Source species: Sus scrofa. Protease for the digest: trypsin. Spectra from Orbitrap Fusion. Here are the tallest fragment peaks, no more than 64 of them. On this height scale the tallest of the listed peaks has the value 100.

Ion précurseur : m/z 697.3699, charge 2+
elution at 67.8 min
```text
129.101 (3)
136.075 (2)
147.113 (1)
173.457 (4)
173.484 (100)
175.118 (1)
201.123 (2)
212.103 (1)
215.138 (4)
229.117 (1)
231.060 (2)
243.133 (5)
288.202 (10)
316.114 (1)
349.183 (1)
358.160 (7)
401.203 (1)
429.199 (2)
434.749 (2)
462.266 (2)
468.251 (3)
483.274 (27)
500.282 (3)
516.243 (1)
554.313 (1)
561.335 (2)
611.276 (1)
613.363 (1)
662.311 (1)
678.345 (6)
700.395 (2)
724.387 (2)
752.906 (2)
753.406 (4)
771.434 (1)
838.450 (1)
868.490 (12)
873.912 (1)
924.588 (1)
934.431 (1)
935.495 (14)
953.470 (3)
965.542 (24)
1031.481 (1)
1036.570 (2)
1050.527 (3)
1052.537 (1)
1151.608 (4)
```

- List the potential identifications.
  LEDAPPASLPDLR - 99%

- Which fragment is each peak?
  483.274 is y9 2+; 965.542 is y9; 868.490 is y8; 288.202 is y2; 358.160 is b3; 243.133 is b2; 1151.608 is y11; 215.138 is a2; 500.282 is y4; 429.199 is b4; 700.395 is y6; 1036.570 is y10; 434.749 is y8 2+; 316.114 is EDA internal; 401.203 is a4; 771.434 is y7; 175.118 is y1; 613.363 is y5

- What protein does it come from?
  Thyroglobulin (TG, F1RRV3), residues 1303 to 1315 (other genes whose proteins hold it: 12).

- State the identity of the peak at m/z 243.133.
  m/z 243.133 is identified as b2, representing the first 2 residues (LE), charge 1+.

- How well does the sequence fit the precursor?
  Calculated m/z: 697.3697; error: +0.3 ppm.

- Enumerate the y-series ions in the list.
  y1, y2, y4, y5, y6, y7, y8, y9, y10 and y11.